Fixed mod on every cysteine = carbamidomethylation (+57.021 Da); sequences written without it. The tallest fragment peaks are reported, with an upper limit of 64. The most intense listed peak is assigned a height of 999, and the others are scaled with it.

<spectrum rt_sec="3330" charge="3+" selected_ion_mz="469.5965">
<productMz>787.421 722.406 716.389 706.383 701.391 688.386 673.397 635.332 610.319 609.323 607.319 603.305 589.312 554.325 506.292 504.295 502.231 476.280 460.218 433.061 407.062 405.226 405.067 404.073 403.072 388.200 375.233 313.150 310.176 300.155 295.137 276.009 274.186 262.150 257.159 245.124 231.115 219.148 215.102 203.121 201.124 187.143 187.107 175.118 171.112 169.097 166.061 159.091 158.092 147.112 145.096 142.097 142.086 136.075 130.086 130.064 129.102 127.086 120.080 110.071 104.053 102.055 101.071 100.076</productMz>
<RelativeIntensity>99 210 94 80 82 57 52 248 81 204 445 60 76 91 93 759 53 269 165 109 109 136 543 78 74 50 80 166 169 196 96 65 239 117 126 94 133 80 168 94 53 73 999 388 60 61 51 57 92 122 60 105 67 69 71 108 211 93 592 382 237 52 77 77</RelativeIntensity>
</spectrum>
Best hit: KLPSQFVMTLSR (confident)
Modified residues: none
Elemental formula: C63H107N17O17S
Calculated monoisotopic mass: 1405.7752 Da
Cleavages seen: 7 of 11
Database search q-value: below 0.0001
Source protein: Metal-dependent carboxypeptidase (NITMOv2_0918, A0A0K2G9S9)
Measured neutral mass: 1405.768 Da
Residues whose order the peaks leave open: K1-Q5
Assigned peaks: 175.118: y1 +R; 262.150: y2 +S; 375.233: y3 +L; 476.280: y4 +T; 607.319: y5 +M; 706.383: y6 +V; 554.325: b5; 701.391: b6 +F; 158.092: y1-NH3; 245.124: y2-NH3; 589.312: y5-H2O; 673.397: a6; 295.137: int. PSQ-H2O; 313.150: int. PSQ; 460.218: int. PSQF; 101.071: imm(Q); 104.053: imm(M); 120.080: imm(F)

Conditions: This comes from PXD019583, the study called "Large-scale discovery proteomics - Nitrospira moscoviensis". Sample origin: Nitrospira moscoviensis. Sample details: run type: fraction series; strain: M-1; genome: NZ_CP011801.1; material: cells; medium: NOB mineral salts medium with nitrite; setting: membrane bioreactor, steady state; extract: soluble protein fraction, high pH reversed-phase fractionated; fraction: high pH fraction 8. The protease here was trypsin. Acquired on Q Exactive.